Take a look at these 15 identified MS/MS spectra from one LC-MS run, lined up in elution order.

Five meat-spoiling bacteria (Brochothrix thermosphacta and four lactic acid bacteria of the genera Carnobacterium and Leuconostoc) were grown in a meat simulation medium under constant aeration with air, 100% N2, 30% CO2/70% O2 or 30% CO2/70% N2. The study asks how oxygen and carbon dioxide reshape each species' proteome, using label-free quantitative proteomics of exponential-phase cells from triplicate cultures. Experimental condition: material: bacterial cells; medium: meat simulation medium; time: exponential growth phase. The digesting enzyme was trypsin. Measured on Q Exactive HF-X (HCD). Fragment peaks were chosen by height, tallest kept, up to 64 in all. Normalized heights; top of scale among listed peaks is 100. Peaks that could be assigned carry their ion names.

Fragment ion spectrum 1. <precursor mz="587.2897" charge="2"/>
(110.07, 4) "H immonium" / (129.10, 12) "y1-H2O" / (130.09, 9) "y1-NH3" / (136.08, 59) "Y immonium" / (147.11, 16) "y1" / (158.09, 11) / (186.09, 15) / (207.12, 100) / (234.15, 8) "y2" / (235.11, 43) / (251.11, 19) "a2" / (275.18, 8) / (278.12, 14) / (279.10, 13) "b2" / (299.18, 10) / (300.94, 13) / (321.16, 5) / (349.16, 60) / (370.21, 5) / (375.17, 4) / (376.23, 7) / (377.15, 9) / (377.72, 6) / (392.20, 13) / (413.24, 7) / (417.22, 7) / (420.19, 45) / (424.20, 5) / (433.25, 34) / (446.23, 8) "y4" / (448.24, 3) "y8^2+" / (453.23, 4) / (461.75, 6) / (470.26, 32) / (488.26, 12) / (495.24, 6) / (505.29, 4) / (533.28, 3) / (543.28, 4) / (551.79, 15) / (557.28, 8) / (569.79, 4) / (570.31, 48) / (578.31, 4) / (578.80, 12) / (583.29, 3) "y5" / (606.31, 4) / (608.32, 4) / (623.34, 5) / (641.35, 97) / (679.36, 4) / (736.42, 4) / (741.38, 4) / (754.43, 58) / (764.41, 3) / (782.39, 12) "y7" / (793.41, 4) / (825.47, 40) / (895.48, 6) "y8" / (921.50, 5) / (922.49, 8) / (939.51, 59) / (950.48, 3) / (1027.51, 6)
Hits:
* DYIAQHPDSK (high)
Calculated monoisotopic mass: 1172.5462 Da; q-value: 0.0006; Taxon: Carnobacterium maltaromaticum
Likely co-fragmented peptide: AYNAIAHGTGAK/2 at m/z 587.31, with 235.11 (b2); 275.18 (y3); 349.16 (b3); 376.23 (y4); 420.19 (b4); 433.25 (y5); 533.28 (b5); 570.31 (y6); 641.35 (y7); 741.38 (b7); 754.43 (y8); 825.47 (y9); 939.51 (y10); 1027.51 (b11)

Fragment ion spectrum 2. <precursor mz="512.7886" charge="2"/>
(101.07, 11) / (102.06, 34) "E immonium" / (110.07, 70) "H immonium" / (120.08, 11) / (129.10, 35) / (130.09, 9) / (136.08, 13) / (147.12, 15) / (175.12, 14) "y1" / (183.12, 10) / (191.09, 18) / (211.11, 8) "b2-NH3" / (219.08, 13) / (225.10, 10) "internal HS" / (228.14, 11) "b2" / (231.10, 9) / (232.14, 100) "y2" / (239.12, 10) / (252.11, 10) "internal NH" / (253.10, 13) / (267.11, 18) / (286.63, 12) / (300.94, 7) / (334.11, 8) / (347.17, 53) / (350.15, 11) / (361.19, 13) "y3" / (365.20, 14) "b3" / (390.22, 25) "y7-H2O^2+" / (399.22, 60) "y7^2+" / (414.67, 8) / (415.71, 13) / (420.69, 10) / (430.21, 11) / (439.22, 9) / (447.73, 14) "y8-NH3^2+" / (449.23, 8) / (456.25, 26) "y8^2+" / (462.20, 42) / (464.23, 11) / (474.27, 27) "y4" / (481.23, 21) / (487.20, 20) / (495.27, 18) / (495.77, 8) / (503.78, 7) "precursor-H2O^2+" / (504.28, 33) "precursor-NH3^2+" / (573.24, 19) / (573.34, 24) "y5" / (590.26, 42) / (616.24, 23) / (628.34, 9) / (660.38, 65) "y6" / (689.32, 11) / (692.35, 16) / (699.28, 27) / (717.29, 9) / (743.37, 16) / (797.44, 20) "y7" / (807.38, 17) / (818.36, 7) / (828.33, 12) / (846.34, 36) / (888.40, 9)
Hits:
* INHSVIEGR (high)
Calculated monoisotopic mass: 1023.5461 Da; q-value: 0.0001; Taxon: Carnobacterium maltaromaticum
Likely co-fragmented peptide: HEGYETEVQNNGR/3 at m/z 511.57, with 267.11 (b2); 487.20 (b4); 616.24 (b5); 717.29 (b6); 846.34 (b7)

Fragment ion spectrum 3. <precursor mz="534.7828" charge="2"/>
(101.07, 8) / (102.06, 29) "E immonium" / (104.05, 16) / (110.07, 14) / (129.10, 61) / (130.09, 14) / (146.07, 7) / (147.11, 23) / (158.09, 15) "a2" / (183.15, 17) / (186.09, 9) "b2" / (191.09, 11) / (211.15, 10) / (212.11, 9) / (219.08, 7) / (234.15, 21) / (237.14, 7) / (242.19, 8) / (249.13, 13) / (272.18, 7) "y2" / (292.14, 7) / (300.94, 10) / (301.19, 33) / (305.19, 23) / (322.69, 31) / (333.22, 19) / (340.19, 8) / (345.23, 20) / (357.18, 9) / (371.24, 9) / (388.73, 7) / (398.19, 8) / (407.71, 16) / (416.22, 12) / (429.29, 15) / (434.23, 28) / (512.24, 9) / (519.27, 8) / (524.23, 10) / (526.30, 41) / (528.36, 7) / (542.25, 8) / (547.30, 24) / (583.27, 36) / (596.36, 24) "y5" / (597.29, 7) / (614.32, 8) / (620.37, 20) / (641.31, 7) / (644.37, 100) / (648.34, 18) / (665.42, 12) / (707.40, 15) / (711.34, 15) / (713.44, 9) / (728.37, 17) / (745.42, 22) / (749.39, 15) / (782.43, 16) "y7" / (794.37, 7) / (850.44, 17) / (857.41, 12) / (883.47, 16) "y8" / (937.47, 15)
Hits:
* NATGEPLNPR (fairly high)
Calculated monoisotopic mass: 1067.5360 Da; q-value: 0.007; Taxon: Carnobacterium maltaromaticum

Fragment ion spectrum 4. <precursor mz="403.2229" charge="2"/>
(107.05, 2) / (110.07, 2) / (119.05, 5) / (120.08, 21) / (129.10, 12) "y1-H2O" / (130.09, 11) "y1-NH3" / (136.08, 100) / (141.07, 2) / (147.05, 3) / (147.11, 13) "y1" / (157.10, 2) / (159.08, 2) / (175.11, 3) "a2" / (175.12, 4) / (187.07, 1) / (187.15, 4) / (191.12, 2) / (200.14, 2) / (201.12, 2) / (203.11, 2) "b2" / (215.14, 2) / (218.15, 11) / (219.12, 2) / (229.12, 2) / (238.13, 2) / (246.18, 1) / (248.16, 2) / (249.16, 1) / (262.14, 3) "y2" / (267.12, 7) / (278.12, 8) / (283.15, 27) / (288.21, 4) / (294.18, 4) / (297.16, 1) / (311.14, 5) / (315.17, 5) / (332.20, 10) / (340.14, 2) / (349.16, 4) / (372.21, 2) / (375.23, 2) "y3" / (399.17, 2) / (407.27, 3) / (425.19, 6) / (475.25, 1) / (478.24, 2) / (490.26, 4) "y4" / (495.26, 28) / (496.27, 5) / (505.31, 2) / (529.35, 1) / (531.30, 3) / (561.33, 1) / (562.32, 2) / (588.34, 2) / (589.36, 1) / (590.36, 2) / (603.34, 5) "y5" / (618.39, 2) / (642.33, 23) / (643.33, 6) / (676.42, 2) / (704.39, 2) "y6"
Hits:
* TTIDLDK (fairly high)
Calculated monoisotopic mass: 804.4229 Da; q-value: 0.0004; Taxon: Carnobacterium maltaromaticum

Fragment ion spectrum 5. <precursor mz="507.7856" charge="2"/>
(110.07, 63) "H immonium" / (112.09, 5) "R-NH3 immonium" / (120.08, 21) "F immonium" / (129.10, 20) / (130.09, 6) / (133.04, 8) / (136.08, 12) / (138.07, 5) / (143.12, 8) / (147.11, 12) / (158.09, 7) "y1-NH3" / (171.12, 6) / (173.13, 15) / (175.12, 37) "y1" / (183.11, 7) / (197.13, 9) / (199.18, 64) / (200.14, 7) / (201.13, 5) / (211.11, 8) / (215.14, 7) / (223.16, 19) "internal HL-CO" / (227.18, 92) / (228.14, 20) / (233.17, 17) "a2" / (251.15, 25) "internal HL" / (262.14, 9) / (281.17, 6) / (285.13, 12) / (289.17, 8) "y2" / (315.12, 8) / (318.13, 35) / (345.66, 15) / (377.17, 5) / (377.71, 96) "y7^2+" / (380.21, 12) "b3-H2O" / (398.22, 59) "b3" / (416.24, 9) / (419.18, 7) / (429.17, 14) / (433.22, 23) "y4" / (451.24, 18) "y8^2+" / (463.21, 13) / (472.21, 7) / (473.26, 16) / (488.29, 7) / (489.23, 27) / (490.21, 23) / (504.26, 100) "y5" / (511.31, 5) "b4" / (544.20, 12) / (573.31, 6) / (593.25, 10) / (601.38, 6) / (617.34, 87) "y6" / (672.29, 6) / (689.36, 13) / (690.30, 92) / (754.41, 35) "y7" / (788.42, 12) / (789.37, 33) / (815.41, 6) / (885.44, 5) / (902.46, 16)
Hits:
* LFHLAGSNR (high)
Calculated monoisotopic mass: 1013.5407 Da; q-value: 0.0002; Taxon: Carnobacterium maltaromaticum

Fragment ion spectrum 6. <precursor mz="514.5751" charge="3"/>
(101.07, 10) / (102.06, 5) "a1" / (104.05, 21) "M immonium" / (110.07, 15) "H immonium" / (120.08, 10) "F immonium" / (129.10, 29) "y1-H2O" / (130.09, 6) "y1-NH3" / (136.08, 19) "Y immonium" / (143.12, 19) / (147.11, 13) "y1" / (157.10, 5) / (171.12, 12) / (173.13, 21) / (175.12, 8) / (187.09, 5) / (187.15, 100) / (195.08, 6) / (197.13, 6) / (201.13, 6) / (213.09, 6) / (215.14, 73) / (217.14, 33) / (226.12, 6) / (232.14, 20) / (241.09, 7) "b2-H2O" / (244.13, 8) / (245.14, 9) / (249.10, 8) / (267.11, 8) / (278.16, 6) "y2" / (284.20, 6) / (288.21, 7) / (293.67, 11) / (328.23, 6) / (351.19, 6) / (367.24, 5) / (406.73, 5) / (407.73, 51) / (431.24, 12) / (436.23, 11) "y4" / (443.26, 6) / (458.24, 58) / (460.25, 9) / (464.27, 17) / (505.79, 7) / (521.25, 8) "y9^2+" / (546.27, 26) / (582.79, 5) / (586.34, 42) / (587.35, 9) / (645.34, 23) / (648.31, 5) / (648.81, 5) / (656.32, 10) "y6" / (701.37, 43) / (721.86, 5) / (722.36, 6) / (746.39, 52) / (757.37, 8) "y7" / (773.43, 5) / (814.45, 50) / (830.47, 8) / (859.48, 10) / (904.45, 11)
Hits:
* EEIEHFTGYGTMK (fairly high)
Calculated monoisotopic mass: 1540.6868 Da; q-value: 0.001; Taxon: Carnobacterium maltaromaticum
Likely co-fragmented peptide: GLITVDAQGR/2 at m/z 515.30, with 171.12 (b2); 175.12 (y1); 232.14 (y2); 284.20 (b3); 431.24 (y4); 546.27 (y5); 645.34 (y6); 746.39 (y7); 859.48 (y8)

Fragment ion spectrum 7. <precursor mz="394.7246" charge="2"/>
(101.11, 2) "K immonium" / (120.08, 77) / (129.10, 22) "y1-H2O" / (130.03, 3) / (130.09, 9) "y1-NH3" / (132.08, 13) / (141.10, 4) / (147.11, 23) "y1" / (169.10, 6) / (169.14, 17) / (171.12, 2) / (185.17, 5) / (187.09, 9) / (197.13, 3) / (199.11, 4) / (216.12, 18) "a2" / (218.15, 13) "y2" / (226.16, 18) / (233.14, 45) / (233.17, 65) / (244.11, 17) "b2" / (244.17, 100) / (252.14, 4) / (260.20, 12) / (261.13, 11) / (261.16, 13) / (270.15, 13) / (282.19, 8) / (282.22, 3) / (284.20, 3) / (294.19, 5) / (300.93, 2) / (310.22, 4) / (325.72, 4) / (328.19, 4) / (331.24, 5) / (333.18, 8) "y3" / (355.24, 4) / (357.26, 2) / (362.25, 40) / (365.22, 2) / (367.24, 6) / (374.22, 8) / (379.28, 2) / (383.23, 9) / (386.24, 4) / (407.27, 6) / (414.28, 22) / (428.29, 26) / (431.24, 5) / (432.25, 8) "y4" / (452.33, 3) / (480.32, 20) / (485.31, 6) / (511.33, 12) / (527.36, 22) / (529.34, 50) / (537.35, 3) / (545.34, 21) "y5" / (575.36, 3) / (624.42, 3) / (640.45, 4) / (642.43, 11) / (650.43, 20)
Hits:
* GWLVDAK (fairly high)
Calculated monoisotopic mass: 787.4228 Da; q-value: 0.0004; Taxon: Carnobacterium maltaromaticum
Likely co-fragmented peptide: M(ox)LIGIPK/2 at m/z 394.25, with 244.17 (y2); 261.13 (b2); 357.26 (y3); 374.22 (b3); 414.28 (y4); 431.24 (b4); 527.36 (y5); 640.45 (y6)

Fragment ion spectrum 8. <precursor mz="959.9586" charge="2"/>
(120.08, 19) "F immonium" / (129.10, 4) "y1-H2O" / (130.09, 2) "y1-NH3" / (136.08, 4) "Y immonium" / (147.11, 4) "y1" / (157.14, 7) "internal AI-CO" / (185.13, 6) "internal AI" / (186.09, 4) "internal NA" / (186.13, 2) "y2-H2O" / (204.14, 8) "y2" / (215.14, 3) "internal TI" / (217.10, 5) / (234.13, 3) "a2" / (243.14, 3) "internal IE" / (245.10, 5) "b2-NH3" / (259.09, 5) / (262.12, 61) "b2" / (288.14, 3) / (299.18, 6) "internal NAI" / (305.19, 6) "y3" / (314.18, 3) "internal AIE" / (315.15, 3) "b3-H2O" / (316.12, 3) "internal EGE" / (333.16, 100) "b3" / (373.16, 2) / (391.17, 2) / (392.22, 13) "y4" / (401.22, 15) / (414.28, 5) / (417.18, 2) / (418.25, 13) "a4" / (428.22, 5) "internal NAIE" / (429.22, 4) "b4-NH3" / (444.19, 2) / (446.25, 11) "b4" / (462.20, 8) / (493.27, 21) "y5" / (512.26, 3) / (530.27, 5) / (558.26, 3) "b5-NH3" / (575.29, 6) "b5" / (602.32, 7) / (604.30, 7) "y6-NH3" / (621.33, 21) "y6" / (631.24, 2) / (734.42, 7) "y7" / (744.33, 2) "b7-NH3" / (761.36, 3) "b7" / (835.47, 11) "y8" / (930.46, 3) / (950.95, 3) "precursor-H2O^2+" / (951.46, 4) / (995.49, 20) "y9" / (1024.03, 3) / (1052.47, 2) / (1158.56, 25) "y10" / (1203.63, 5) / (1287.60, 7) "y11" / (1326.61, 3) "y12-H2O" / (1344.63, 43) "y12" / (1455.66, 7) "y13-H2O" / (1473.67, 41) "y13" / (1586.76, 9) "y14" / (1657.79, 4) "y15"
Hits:
* FNAIEGEYC(cam)TIQTSTGK (high)
Calculated monoisotopic mass: 1917.8778 Da; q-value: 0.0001; Taxon: Carnobacterium maltaromaticum

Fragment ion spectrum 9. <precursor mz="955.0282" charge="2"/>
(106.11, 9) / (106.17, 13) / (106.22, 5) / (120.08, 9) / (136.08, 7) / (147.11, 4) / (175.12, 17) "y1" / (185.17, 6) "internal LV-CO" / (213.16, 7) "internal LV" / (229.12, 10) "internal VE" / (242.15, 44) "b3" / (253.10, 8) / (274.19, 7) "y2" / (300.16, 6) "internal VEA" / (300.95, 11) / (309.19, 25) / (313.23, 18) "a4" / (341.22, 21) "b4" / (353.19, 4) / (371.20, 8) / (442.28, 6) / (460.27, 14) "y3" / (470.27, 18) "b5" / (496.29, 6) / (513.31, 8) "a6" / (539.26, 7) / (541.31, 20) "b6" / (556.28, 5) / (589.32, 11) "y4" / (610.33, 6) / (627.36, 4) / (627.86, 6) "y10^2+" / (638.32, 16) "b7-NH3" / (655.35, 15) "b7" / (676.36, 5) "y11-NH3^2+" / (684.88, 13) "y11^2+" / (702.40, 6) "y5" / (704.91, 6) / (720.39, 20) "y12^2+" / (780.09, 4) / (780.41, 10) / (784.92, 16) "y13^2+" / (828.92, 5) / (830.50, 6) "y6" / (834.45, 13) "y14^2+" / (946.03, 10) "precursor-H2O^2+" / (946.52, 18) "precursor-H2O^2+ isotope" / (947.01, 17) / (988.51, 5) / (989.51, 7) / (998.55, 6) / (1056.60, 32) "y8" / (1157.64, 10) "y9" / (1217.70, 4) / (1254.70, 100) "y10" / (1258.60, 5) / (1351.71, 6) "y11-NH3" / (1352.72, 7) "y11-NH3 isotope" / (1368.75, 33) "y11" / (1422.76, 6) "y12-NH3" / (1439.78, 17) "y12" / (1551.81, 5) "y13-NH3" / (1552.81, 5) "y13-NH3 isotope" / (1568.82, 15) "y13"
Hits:
* AGLVEANPTPEKIEWVR (high)
Calculated monoisotopic mass: 1908.0105 Da; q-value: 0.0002; Taxon: Carnobacterium maltaromaticum

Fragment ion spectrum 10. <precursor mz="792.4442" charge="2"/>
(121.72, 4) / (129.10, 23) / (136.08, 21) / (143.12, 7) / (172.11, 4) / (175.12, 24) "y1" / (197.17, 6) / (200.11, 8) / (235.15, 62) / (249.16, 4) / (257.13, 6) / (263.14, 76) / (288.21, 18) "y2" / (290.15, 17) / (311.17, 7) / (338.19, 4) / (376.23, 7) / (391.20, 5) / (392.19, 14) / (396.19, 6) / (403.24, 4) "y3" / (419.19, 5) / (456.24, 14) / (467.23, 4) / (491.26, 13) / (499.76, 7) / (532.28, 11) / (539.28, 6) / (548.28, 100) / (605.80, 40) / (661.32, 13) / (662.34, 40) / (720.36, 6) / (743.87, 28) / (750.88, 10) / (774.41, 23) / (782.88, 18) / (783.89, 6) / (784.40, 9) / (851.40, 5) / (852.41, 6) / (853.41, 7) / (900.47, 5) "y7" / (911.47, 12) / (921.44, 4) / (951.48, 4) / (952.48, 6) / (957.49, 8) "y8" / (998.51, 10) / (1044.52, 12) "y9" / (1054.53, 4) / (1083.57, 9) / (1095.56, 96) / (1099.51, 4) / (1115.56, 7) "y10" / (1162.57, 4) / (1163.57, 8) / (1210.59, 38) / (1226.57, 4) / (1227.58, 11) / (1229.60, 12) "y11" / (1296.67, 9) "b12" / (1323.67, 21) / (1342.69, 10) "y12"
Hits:
* KIINASGPWVDDLR (fairly high)
Calculated monoisotopic mass: 1582.8467 Da; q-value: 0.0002; Taxon: Carnobacterium maltaromaticum
Likely co-fragmented peptide: VYIDPSHLELEDR/2 at m/z 793.40, with 263.14 (b2); 290.15 (y2); 376.23 (b3); 419.19 (y3); 491.26 (b4); 532.28 (y4); 661.32 (y5); 774.41 (y6); 911.47 (y7); 998.51 (y8); 1054.53 (b9); 1095.56 (y9); 1210.59 (y10); 1323.67 (y11)

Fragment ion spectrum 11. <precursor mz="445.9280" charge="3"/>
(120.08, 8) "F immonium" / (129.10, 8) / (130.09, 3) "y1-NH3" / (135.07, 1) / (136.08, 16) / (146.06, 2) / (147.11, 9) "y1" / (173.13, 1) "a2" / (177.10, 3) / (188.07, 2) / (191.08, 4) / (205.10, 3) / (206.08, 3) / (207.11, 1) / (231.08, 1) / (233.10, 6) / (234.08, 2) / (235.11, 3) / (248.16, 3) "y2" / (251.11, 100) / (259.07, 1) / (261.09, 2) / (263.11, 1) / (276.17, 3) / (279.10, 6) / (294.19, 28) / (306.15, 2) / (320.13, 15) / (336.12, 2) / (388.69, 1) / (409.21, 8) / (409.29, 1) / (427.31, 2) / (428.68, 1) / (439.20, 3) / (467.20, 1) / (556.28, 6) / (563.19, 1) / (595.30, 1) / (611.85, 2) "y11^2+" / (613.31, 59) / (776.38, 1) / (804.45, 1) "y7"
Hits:
* ISFAIKDVVDTK (fairly high)
Calculated monoisotopic mass: 1334.7446 Da; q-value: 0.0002; Taxon: Carnobacterium maltaromaticum

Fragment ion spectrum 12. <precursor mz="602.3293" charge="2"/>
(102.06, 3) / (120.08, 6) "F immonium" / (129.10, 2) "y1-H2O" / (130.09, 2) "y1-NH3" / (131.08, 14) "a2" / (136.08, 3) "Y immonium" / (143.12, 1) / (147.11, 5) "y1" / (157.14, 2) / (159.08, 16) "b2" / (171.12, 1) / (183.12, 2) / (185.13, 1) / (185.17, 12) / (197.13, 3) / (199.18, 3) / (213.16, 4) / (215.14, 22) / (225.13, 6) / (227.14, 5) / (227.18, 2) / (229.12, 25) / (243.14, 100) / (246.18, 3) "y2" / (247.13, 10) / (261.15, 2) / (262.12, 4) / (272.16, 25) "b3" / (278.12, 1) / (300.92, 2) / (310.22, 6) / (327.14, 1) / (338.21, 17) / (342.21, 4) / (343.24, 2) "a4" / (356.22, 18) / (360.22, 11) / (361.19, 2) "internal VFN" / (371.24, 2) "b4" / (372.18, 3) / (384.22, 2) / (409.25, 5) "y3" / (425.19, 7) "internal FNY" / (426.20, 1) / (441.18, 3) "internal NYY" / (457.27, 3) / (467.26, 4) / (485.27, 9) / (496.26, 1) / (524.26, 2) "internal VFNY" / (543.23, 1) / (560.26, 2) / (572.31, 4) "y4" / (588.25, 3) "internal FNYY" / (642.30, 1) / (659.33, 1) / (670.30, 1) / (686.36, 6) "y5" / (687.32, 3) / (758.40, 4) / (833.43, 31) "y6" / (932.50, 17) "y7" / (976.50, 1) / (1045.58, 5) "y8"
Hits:
* SALVFNYYVK (fairly high)
Calculated monoisotopic mass: 1202.6336 Da; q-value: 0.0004; Taxon: Carnobacterium maltaromaticum

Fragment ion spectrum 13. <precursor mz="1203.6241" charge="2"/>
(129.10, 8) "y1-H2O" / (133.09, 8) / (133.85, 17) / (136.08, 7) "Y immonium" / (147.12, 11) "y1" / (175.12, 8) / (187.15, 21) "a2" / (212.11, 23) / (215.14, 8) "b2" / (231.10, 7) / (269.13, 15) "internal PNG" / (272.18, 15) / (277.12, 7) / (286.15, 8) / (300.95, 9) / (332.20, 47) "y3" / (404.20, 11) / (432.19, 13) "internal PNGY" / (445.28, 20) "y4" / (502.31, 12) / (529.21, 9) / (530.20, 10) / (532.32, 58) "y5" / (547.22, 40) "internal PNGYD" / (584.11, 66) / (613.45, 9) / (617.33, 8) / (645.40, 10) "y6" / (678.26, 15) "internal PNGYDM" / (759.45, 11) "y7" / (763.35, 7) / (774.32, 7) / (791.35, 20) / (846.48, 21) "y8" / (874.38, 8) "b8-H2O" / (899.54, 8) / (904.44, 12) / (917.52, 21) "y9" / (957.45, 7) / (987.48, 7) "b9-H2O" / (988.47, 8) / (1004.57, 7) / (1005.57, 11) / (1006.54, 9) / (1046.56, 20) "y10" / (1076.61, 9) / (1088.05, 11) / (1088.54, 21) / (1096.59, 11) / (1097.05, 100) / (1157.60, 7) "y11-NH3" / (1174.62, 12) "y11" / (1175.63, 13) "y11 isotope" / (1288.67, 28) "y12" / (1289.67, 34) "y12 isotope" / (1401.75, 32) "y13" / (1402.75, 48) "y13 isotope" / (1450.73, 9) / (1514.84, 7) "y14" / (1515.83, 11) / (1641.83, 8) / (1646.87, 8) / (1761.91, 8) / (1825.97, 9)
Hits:
* TLPNGYDMILNQEASNISLGQK (high)
Calculated monoisotopic mass: 2405.1897 Da; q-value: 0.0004; Taxon: Carnobacterium maltaromaticum

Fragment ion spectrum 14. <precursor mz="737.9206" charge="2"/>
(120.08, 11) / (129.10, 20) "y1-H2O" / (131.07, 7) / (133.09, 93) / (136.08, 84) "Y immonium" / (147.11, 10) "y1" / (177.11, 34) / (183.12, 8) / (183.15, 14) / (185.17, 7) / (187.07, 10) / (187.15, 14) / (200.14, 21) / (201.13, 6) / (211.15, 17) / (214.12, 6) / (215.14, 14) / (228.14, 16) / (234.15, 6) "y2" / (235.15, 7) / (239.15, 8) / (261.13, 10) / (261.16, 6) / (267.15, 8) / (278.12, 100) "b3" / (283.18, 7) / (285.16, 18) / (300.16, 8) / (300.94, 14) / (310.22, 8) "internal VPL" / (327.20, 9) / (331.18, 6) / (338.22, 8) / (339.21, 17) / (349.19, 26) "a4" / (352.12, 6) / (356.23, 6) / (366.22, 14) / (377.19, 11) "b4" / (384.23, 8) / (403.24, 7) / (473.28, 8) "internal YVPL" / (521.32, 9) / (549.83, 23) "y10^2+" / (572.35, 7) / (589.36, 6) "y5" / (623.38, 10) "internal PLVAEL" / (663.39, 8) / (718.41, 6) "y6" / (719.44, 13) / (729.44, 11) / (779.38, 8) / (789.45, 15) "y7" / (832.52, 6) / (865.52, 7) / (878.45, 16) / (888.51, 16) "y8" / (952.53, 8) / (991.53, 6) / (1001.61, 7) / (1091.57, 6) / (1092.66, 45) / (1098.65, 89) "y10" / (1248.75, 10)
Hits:
* GGYVPLVAELLESK (high)
Calculated monoisotopic mass: 1473.8079 Da; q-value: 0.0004; Taxon: Carnobacterium maltaromaticum
Likely co-fragmented peptide: QVGVPYIVVFLNK/2 at m/z 738.45, with 228.14 (b2); 261.16 (y2); 285.16 (b3); 384.23 (b4); 521.32 (y4); 1092.66 (y9); 1248.75 (y11)

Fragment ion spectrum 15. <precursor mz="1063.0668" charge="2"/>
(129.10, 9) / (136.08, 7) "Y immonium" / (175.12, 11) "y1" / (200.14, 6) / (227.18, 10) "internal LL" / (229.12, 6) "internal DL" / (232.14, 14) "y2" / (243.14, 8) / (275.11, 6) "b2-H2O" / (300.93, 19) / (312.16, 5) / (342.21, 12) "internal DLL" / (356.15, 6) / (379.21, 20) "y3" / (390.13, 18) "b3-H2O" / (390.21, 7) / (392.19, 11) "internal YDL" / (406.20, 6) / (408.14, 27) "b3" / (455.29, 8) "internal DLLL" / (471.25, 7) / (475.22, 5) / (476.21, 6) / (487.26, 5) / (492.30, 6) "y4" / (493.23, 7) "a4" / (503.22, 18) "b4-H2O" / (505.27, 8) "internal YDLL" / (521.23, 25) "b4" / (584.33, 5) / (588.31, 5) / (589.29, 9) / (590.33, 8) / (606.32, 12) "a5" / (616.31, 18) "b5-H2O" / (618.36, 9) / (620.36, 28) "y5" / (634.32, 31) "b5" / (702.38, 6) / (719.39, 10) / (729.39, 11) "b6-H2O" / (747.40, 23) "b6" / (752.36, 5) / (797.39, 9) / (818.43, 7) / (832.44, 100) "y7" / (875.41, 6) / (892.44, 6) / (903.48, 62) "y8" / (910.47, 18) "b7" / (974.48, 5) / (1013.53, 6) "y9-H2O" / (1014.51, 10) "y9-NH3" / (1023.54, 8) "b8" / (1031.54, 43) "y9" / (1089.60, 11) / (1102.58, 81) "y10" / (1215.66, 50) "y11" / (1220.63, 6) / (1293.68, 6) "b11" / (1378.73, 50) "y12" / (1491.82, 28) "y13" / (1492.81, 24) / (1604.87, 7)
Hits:
* EYDLLLYLAQAPDQIFGR (high)
Calculated monoisotopic mass: 2124.0892 Da; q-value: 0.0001